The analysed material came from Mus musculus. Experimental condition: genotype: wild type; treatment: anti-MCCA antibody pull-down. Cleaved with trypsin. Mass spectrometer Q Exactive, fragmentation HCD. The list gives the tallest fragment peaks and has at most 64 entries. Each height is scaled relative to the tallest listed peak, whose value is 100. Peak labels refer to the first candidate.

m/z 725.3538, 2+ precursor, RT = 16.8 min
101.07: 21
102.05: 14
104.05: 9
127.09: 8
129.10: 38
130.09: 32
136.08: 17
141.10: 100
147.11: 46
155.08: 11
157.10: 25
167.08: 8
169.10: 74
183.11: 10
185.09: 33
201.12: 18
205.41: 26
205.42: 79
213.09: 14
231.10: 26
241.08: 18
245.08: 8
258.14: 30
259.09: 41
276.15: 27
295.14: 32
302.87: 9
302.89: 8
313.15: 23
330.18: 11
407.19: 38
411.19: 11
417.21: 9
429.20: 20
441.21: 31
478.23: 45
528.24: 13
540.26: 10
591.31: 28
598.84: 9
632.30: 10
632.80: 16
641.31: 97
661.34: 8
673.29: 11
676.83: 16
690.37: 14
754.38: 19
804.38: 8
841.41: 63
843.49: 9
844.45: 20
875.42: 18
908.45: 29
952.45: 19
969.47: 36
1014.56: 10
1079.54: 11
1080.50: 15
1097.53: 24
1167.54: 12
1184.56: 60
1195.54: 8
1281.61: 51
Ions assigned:
| m/z | ion |
|---|---|
| 147.11 | y1 |
| 276.15 | y2 |
| 407.19 | y3 |
| 478.23 | y4 |
| 591.31 | y5 |
| 754.38 | y6 |
| 841.41 | y7 |
| 969.47 | y8 |
| 1097.53 | y9 |
| 1184.56 | y10 |
| 1281.61 | y11 |
| 641.31 | y11(2+) |
| 676.83 | y12(2+) |
| 169.10 | b2 |
| 129.10 | y1-H2O |
| 130.09 | y1-NH3 |
| 258.14 | y2-H2O |
| 952.45 | y8-NH3 |
| 1080.50 | y9-NH3 |
| 540.26 | y9-H2O(2+) |
| 632.30 | y11-H2O(2+) |
| 632.80 | y11-NH3(2+) |
| 141.10 | a2 |
| 157.10 | int. PS-CO |
| 167.08 | int. PS-H2O |
| 185.09 | int. PS |
| 295.14 | int. PSQ-H2O |
| 313.15 | int. PSQ |
| 441.21 | int. PSQQ |
| 528.24 | int. PSQQS |
| 101.07 | imm. Q |
| 102.05 | imm. E |
| 104.05 | imm. M |
| 136.08 | imm. Y |
Peptide matches:
  PAPSQQSYLAMEK (0.99)
Mods: none
Calculated monoisotopic mass: 1448.6970 Da
Precursor mass error: -2.7 ppm
Explained intensity: 69%
Cleavages seen: 12 of 12
Protein match: Methylcrotonoyl-CoA carboxylase subunit alpha, mitochondrial (Mccc1, Q99MR8)
Termini: one end was not made by the enzyme
Order not shown by the fragments: none